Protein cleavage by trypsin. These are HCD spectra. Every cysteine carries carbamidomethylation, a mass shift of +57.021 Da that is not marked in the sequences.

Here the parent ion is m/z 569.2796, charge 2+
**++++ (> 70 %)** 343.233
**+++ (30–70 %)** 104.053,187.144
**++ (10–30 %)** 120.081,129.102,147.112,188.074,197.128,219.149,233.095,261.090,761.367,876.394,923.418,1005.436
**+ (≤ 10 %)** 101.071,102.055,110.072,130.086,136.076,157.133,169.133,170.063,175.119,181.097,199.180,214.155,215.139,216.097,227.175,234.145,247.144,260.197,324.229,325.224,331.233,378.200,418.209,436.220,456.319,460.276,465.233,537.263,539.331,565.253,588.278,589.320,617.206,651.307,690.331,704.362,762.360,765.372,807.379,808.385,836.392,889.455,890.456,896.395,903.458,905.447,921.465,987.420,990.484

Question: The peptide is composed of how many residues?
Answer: Residues: 11.

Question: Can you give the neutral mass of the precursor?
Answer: M = (m/z − 1.00728) × 2 = 1136.545 Da.

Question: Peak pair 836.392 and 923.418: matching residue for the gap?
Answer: The residue matching the gap of 87.026 is serine (S), residue mass 87.032.

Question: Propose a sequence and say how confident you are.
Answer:
1. TISGQWSGSSK (0.99)

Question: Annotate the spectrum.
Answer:
147.112 y1
234.145 y2
378.200 y4
465.233 y5
651.307 y6
836.392 y8
923.418 y9
215.139 b2
129.102 y1-18
130.086 y1-17
761.367 y7-18
197.128 b2-18
187.144 a2
101.071 imm Q

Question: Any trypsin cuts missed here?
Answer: None were missed.

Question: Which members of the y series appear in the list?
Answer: y1, y2, y4, y5, y6, y8 and y9.

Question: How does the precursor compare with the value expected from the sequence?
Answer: With a calculated m/z of 569.2804, the error comes to -1.4 ppm.

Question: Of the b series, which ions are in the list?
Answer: b2.